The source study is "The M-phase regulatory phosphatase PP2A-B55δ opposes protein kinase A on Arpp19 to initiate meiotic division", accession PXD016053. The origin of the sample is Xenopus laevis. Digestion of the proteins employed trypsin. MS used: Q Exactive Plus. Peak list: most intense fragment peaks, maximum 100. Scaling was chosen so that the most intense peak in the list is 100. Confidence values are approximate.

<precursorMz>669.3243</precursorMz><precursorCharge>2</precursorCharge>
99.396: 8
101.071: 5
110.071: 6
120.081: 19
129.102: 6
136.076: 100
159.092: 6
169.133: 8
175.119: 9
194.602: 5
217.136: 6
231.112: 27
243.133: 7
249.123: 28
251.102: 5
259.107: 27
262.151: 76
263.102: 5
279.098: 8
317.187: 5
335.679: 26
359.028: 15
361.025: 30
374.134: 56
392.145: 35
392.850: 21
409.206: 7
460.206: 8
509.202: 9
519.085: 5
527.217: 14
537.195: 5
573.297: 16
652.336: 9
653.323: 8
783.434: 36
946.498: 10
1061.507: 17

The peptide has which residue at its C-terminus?
Arginine, i.e. R.

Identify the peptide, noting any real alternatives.
EFDYLPPVDSR
Reliability: high

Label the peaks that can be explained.
136.076,immonium Y
262.151,y2
374.134,b3-H2O
783.434,y7
392.145,b3
249.123,a2
259.107,b2-H2O
335.679,y6^2
120.081,immonium F
573.297,y5
946.498,y8
175.119,y1
652.336,y6-H2O
653.323,y6-NH3
279.098,int DY
409.206,int PPVD
537.195,b4-H2O
251.102,int DY-CO
263.102,int FD

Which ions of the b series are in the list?
b3.

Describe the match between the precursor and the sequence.
A theoretical m/z of 669.3222 puts the error at +3.1 ppm.

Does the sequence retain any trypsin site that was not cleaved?
Zero missed sites.

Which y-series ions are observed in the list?
y1, y2, y5, y6, y7 and y8.